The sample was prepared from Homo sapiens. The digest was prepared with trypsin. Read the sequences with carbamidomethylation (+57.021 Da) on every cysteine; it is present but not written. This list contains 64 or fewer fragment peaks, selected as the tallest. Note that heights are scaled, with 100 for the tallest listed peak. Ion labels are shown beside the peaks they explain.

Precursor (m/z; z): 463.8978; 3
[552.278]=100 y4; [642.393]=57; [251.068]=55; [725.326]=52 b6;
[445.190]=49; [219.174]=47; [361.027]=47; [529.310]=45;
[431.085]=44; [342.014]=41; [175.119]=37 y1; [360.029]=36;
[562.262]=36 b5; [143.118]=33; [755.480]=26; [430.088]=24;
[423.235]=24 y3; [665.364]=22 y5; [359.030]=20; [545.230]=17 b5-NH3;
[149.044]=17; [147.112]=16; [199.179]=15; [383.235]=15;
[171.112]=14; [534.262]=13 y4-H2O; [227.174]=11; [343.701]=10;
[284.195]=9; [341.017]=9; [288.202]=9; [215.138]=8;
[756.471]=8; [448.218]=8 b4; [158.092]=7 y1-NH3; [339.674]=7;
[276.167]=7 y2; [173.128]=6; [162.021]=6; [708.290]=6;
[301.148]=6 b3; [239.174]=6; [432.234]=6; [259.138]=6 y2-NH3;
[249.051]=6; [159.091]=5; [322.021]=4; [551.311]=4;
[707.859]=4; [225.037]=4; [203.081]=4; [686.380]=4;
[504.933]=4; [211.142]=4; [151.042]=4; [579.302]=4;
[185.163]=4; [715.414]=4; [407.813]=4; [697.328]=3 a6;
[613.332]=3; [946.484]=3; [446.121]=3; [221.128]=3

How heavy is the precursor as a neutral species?
The expression (m/z − 1.00728) × 3 evaluates to 1388.672 Da.

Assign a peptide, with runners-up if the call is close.
#1 KGN(deam)FNYIEFTR, 95%

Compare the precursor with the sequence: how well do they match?
The theoretical value, m/z 463.8981, yields a relative error of -0.6 ppm.